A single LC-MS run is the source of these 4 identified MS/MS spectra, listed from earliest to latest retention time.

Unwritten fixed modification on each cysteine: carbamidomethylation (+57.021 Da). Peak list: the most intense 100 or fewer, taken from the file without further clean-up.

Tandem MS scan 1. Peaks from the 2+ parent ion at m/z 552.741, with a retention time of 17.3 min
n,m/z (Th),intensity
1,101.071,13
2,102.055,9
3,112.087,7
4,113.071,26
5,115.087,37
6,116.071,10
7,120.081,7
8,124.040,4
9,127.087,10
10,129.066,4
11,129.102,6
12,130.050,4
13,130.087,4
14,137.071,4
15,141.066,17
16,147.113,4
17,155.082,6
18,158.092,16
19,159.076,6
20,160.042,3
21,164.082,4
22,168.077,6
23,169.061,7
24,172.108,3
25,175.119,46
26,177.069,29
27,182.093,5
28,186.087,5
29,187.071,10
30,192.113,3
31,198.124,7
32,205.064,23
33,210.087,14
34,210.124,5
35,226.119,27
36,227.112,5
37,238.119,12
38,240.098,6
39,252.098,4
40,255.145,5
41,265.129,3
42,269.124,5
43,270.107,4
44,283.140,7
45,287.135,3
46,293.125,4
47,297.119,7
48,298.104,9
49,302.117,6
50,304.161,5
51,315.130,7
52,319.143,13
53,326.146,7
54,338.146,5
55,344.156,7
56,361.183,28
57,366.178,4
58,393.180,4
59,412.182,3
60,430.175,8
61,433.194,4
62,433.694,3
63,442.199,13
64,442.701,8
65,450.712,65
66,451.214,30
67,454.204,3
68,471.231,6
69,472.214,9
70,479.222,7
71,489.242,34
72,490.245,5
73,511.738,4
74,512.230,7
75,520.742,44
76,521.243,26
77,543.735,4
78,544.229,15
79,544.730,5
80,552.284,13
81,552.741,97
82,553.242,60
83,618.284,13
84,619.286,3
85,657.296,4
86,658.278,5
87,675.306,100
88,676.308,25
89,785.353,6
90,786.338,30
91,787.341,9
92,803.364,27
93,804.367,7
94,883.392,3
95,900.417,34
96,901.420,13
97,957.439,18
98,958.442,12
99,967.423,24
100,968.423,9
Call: M[+15.9949]GPQGEQGER
Probability: 0.99
Also possible: none
Modified residues: oxidation on M1; Chemical formula: C42H69N15O18S; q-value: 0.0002; Precursor neutral mass: 1103.467 Da; Stretches of unproven order: none
Fragment assignments: 101.071 imm Q, 102.055 imm E, 112.087 imm R-NH3, 127.087 internal-GP-CO, 141.066 b2-CH4SO, 155.082 internal-GP, 158.092 y1-NH3, 159.076 internal-GE-CO, 169.061 internal-GE-H2O, 175.119 y1, 177.069 a2, 186.087 internal-QG, 187.071 internal-GE, 198.124 internal-PQ-CO, 205.064 b2, 226.119 internal-PQ, 238.119 b3-CH4SO, 283.140 internal-GPQ, 287.135 y2-NH3, 297.119 internal-QGE-H2O, 302.117 b3, 304.161 y2, 315.130 internal-QGE, 344.156 y3-NH3, 361.183 y3, 366.178 b4-CH4SO, 393.180 y7-H2O++, 412.182 internal-PQGE, 430.175 b4, 442.199 y8-NH3++, 442.701 y8-NH3++ iso1, 450.712 y8++, 451.214 y8++ iso1, 471.231 y4-H2O, 472.214 y4-NH3, 479.222 y9++, 489.242 y4, 490.245 y4 iso1, 520.742 precursor-CH4SO++, 521.243 precursor-CH4SO++ iso1, 543.735 precursor-H2O++, 544.229 precursor-NH3++, 544.730 precursor-NH3++ iso1, 552.741 precursor++, 553.242 precursor++ iso1, 618.284 y5, 619.286 y5 iso1, 657.296 y6-H2O, 658.278 y6-NH3, 675.306 y6, 676.308 y6 iso1, 785.353 y7-H2O, 786.338 y7-NH3, 787.341 y7-NH3 iso1, 803.364 y7, 804.367 y7 iso1, 883.392 y8-NH3, 900.417 y8, 901.420 y8 iso1, 957.439 y9, 958.442 y9 iso1

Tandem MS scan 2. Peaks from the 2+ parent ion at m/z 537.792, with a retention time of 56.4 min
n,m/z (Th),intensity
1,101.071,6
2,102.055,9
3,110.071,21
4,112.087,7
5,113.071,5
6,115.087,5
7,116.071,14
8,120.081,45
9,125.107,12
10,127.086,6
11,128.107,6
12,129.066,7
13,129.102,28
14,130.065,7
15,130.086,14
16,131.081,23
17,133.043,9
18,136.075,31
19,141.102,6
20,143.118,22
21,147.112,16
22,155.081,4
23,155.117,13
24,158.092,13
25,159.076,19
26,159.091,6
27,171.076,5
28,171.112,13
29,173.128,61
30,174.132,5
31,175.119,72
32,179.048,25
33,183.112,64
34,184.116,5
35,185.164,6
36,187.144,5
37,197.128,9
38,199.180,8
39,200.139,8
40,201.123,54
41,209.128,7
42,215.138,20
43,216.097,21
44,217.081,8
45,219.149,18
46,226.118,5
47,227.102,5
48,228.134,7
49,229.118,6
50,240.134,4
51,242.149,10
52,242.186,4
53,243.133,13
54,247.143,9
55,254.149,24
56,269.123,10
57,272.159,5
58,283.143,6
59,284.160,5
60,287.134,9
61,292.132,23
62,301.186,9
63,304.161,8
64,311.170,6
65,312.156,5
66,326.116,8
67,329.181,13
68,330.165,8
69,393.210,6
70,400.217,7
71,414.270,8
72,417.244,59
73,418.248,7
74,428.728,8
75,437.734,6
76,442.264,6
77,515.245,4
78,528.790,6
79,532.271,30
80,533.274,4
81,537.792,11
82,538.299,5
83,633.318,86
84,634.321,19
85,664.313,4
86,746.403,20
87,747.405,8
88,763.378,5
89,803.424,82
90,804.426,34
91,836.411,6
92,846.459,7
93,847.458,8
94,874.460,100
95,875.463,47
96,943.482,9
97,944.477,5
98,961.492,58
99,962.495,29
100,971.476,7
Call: LSAGLTDLER
Probability: 0.99
Also possible: none
Modified residues: none; Chemical formula: C45H79N13O17; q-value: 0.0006; Precursor neutral mass: 1073.569 Da; Stretches of unproven order: none
Fragment assignments: 101.071 internal-AG-CO, 102.055 imm E, 112.087 imm R-NH3, 129.066 internal-AG, 131.081 internal-SA-CO, 143.118 internal-GL-CO, 158.092 y1-NH3, 159.076 internal-SA, 171.112 internal-GL, 173.128 a2, 174.132 a2 iso1, 175.119 y1, 183.112 b2-H2O, 184.116 b2-H2O iso1, 187.144 internal-LT-CO, 197.128 internal-LT-H2O, 201.123 b2, 215.138 internal-LT, 216.097 internal-SAG, 217.081 internal-TD, 229.118 internal-DL, 242.149 internal-AGL, 243.133 internal-LE, 254.149 b3-H2O, 272.159 b3, 287.134 y2-NH3, 301.186 a4, 304.161 y2, 311.170 b4-H2O, 312.156 internal-LTD-H2O, 329.181 b4, 330.165 internal-LTD, 393.210 y7-H2O++, 400.217 y3-NH3, 414.270 a5, 417.244 y3, 418.248 y3 iso1, 428.728 y8-H2O++, 437.734 y8++, 442.264 b5, 515.245 y4-NH3, 528.790 precursor-H2O++, 532.271 y4, 533.274 y4 iso1, 537.792 precursor++, 538.299 precursor++ iso1, 633.318 y5, 634.321 y5 iso1, 746.403 y6, 747.405 y6 iso1, 803.424 y7, 804.426 y7 iso1, 874.460 y8, 875.463 y8 iso1, 943.482 y9-H2O, 961.492 y9, 962.495 y9 iso1

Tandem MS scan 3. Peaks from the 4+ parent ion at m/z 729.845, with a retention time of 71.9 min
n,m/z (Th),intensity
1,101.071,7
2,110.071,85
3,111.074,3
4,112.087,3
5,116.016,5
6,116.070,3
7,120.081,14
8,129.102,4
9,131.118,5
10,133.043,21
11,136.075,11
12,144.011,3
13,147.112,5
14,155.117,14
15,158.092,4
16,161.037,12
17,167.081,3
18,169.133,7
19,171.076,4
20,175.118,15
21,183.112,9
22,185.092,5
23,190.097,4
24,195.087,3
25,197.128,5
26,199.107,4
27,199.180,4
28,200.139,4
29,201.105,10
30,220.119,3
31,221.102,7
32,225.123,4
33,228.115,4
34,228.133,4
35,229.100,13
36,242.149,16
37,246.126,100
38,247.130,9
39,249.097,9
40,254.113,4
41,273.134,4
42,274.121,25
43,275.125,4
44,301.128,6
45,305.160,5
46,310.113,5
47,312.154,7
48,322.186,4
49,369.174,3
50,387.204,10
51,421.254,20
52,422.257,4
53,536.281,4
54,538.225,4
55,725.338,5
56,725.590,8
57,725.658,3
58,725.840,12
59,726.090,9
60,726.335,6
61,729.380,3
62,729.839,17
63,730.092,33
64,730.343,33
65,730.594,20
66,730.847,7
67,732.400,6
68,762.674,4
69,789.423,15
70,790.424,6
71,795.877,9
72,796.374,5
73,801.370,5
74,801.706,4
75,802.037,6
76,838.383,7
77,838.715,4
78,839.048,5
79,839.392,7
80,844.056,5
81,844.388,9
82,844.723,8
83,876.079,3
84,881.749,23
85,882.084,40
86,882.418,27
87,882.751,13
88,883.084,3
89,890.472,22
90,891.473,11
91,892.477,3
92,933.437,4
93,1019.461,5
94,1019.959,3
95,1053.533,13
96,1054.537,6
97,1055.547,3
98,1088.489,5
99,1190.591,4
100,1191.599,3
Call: CLLQVQHGDSTSPSSEHYTGPVDVFR
Probability: 0.99
Also possible: none
Modified residues: only the fixed ones; Chemical formula: C125H190N36O43S; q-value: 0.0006; Protein match: BMA-DIF-1 (bma-dif-1, A0A0H5SHY6); Precursor neutral mass: 2915.351 Da; Stretches of unproven order: C1-L2, V5-Q6, G8-D9, S10-S12, P13-E16, P21-V22
Fragment assignments: 101.071 imm Q, 110.071 imm H, 111.074 imm H iso1, 112.087 imm R-NH3, 120.081 imm F, 133.043 a1, 136.075 imm Y, 158.092 y1-NH3, 167.081 internal-SP-H2O, 169.133 internal-PV-CO, 175.118 y1, 185.092 internal-SP, 195.087 internal-HG, 197.128 internal-PV, 200.139 internal-QV-CO, 228.133 internal-QV, 242.149 internal-LQ, 246.126 a2, 247.130 a2 iso1, 273.134 internal-HY-CO, 274.121 b2, 275.125 b2 iso1, 301.128 internal-HY, 305.160 y2-NH3, 310.113 internal-HGD, 312.154 internal-PVD, 322.186 y2, 369.174 internal-GPVD, 387.204 b3, 421.254 y3, 422.257 y3 iso1, 536.281 y4, 538.225 internal-PSSEH, 725.338 precursor-H2O++++, 725.590 precursor-NH3++++, 725.658 y20+++, 725.840 precursor-NH3++++ iso1, 726.090 precursor-NH3++++ iso2, 726.335 precursor-NH3++++ iso3, 729.839 precursor++++, 730.092 precursor++++ iso1, 730.343 precursor++++ iso2, 730.594 precursor++++ iso3, 732.400 y6, 789.423 y7, 790.424 y7 iso1, 795.877 y14++, 796.374 y14++ iso1, 801.370 y22+++, 801.706 y22+++ iso1, 802.037 y22+++ iso2, 844.056 y23+++, 844.388 y23+++ iso1, 844.723 y23+++ iso2, 881.749 y24+++, 882.084 y24+++ iso1, 882.418 y24+++ iso2, 882.751 y24+++ iso3, 890.472 y8, 891.473 y8 iso1, 892.477 y8 iso2, 933.437 y17++, 1019.461 y19++, 1019.959 y19++ iso1, 1053.533 y9, 1054.537 y9 iso1, 1055.547 y9 iso2, 1190.591 y10, 1191.599 y10 iso1

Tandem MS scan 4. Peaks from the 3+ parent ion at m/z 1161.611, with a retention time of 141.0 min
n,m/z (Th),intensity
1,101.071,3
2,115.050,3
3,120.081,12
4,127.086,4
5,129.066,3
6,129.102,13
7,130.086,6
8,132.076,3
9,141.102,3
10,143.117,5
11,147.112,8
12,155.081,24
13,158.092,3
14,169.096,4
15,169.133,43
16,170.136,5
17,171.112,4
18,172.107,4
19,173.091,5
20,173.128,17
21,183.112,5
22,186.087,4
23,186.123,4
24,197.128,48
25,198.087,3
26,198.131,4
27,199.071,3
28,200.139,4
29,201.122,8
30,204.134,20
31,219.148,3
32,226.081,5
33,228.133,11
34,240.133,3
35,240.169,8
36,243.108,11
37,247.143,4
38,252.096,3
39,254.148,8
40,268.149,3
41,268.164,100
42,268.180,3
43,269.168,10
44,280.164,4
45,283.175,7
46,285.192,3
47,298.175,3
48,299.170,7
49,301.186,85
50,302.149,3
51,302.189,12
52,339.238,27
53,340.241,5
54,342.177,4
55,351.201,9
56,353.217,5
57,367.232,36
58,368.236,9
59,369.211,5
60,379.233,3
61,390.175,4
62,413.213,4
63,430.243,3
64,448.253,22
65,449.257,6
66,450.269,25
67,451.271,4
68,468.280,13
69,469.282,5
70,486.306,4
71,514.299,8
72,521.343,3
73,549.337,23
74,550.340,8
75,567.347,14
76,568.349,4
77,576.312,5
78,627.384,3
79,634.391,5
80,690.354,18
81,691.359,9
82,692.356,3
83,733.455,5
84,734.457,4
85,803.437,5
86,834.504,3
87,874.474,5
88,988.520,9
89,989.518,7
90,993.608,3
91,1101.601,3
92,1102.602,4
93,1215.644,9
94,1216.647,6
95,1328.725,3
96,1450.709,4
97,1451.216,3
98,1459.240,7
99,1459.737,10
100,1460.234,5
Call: TVPVAVPGIVFLSGGQSEEDATLNLNAINQFPGK
Probability: 0.98
Also possible: none
Modified residues: none; Chemical formula: C156H248N40O50; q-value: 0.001; Protein match: Fructose-bisphosphate aldolase (bma-aldo-1, A0A0H5S7G0); Precursor neutral mass: 3481.811 Da; Stretches of unproven order: T1-V2, V4-A5, P7-I9, V10-T22
Fragment assignments: 101.071 imm Q, 120.081 imm F, 129.102 y1-H2O, 130.086 y1-NH3, 147.112 y1, 173.128 a2, 183.112 b2-H2O, 186.123 y2-H2O, 201.122 b2, 204.134 y2, 243.108 internal-GGQ, 254.148 internal-VPG, 268.164 internal-PVA, 269.168 internal-PVA iso1, 280.164 b3-H2O, 283.175 y3-H2O, 298.175 b3, 299.170 internal-LNA, 301.186 y3, 302.149 internal-FPG, 302.189 y3 iso1, 342.177 internal-NLN, 367.232 internal-VPVA, 368.236 internal-VPVA iso1, 379.233 b4-H2O, 390.175 internal-NQF, 413.213 internal-NLNA, 430.243 y4-H2O, 448.253 y4, 449.257 y4 iso1, 450.269 b5-H2O, 451.271 b5-H2O iso1, 468.280 b5, 469.282 b5 iso1, 514.299 internal-PGIVF, 549.337 b6-H2O, 550.340 b6-H2O iso1, 567.347 b6, 568.349 b6 iso1, 576.312 y5, 627.384 internal-PGIVFL, 690.354 y6, 691.359 y6 iso1, 692.356 y6 iso2, 803.437 y7, 834.504 b9, 874.474 y8, 988.520 y9, 989.518 y9 iso1, 1101.601 y10, 1102.602 y10 iso1, 1215.644 y11, 1216.647 y11 iso1, 1328.725 y12

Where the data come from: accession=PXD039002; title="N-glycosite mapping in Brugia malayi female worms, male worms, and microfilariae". The sample originates from Brugia malayi. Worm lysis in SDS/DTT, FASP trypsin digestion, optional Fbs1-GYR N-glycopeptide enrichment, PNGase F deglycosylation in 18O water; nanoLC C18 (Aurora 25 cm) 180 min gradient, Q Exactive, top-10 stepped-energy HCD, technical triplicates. Recorded for this sample: material: microfilariae; time: microfilariae; treatment: PNGase F deglycosylation in 18O water; extract: total tryptic peptides (no enrichment). Digestion of the proteins employed trypsin. Instrument used: Q Exactive. Fragmentation used: HCD.